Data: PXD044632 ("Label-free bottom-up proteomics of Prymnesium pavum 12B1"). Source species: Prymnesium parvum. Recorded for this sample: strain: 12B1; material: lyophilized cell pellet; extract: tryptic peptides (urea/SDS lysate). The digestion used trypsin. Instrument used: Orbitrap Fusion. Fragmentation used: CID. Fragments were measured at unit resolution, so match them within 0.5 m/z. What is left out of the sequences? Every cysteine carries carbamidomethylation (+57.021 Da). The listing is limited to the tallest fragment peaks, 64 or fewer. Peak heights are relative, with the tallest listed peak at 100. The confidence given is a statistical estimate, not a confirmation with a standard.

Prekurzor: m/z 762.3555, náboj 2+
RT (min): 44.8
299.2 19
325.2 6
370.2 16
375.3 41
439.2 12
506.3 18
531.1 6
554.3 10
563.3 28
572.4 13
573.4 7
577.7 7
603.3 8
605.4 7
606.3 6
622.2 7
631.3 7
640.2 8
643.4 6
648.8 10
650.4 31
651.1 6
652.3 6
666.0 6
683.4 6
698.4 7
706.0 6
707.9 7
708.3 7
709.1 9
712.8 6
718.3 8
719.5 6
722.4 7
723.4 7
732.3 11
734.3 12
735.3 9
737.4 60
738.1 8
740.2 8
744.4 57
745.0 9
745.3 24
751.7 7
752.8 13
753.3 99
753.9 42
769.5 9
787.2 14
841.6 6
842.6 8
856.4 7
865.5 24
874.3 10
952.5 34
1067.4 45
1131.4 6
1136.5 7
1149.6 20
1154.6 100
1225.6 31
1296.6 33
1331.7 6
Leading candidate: INAASDSQSSGMSLR
Posterior probability: 99%
Modifications: none; Chemical formula: C59H102N20O25S; Monoisotopic mass: 1522.7046 Da; Matched intensity: 66%; Cleavages seen: 12 of 14; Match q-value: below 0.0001; Species: Prymnesium parvum; Observed mass: 1522.696 Da; Residues whose order the peaks leave open: S13-R15
Annotated peaks: 1154.6 -> y11, 753.3 -> p-H2O++, 737.4 -> y7, 1067.4 -> y10, 375.3 -> y3, 952.5 -> y9, 1296.6 -> y13, 1225.6 -> y12, 650.4 -> y6, 563.3 -> y5, 865.5 -> y8, 1149.6 -> b12, 299.2 -> b3, 506.3 -> y4, 370.2 -> b4, 787.2 -> b8, 572.4 -> b6, 439.2 -> b5-H2O, 648.8 -> y13++, 554.3 -> b6-H2O, 874.3 -> b9, 769.5 -> b8-H2O, 856.4 -> b9-H2O, 631.3 -> a7, 577.7 -> y11++, 1136.5 -> y11-H2O, 706.0 -> y14++, 1331.7 -> b14-H2O